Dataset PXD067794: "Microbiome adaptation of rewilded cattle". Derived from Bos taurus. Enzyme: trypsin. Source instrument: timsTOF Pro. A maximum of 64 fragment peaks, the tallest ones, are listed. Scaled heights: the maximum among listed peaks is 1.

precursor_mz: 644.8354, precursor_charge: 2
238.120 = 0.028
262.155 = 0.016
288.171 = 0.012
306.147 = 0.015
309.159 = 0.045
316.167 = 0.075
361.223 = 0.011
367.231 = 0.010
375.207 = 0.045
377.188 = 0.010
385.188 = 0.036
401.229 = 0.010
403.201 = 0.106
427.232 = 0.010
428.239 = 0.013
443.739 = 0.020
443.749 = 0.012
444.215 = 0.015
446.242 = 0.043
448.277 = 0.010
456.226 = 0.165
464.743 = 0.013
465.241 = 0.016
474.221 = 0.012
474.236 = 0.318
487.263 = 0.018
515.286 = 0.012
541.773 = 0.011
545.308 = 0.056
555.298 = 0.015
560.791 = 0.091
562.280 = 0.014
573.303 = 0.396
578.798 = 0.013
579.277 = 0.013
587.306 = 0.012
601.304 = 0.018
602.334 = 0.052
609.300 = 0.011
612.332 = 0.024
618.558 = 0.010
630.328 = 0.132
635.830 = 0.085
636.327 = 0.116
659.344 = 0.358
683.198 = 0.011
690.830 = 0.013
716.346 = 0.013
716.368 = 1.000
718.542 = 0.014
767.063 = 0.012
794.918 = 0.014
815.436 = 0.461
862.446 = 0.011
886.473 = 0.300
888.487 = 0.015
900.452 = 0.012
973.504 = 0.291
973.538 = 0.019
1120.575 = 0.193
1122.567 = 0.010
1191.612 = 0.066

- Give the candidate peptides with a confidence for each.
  {"PAFSAVGPNSVSR": 0.99}

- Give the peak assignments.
  716.368 y(7)
815.436 y(8)
573.303 b(6)
659.344 y(6)
474.236 b(5)
886.473 y(9)
973.504 y(10)
1120.575 y(11)
456.226 b(5)-H2O
630.328 b(7)
636.327 prec-NH3++
403.201 b(4)
560.791 y(11)++
635.830 prec-H2O++
316.167 b(3)
1191.612 y(12)
545.308 a(6)
602.334 a(7)
446.242 a(5)
385.188 b(4)-H2O
443.739 y(9)++
487.263 y(10)++
262.155 y(2)
306.147 internal AFS
555.298 b(6)-H2O
587.306 y(12)-H2O++
288.171 a(3)
361.223 y(3)

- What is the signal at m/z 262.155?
  m/z 262.155 is identified as y(2), representing the last 2 residues (SR), charge 1+.

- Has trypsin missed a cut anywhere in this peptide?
  No missed sites.

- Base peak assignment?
  The ion observed at m/z 716.368 is y(7). It represents the last 7 residues (GPNSVSR), charge 1+.